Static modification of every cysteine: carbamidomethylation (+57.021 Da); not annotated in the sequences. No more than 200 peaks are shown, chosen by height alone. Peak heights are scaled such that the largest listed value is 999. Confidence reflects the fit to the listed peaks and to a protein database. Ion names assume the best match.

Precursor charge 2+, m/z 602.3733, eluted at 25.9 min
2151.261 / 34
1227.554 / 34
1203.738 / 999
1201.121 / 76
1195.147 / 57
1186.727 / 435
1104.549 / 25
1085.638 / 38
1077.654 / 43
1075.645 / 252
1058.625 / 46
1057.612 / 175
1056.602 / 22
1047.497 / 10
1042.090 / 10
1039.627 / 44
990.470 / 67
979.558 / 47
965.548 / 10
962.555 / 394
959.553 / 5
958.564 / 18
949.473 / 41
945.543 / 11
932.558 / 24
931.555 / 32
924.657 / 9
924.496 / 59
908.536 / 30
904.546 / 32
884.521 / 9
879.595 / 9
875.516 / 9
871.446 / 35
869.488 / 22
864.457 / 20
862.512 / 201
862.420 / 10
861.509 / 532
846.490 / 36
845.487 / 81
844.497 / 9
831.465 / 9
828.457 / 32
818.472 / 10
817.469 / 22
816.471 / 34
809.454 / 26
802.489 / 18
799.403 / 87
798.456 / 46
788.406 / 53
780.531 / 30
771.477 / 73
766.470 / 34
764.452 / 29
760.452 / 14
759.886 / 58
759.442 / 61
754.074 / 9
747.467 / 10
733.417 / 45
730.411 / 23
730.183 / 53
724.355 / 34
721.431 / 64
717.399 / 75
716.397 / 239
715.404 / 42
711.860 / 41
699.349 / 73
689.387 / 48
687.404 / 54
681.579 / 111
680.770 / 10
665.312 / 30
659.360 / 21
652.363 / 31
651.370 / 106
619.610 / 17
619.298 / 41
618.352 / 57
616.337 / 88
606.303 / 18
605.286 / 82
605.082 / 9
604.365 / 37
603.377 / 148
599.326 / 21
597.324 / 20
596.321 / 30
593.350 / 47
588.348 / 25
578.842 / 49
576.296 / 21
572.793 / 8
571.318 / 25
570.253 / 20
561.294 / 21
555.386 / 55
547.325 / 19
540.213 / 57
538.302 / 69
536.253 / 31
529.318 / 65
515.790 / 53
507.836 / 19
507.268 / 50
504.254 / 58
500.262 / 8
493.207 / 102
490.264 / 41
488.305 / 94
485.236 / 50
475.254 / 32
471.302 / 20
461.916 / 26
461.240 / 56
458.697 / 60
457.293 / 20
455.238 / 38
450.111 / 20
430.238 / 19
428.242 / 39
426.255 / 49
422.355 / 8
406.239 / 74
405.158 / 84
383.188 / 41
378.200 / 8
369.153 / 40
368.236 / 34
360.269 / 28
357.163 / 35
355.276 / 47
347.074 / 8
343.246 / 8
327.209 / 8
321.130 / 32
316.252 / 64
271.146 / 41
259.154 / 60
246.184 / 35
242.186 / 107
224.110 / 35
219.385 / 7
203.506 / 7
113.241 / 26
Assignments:
246.184,y2
488.305,y4
651.370,y5
764.452,y6
861.509,y7
962.555,y8
1075.645,y9
242.186,b2
845.487,b7
958.564,b8
1057.612,b9
529.318,b9++
844.497,y7-NH3
945.543,y8-NH3
828.457,b7-NH3
1039.627,b9-H2O
1203.738,precursor
475.254,TPLY internal
616.337,PLYEL internal
715.404,PLYELV internal
846.490,b7 13C
862.512,y7 13C
Sequences that fit:
1. KLTPLYELVK (99%)
Calculated mass: 1202.7275 Da
Backbone bonds with an ion: 9 of 9
Protein match: Complement component C7 (C7, P10643)
Organism: Homo sapiens
Termini: one end was not made by the enzyme

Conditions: The sample comes from Homo sapiens. enzyme=trypsin. Instrument of acquisition: maXis.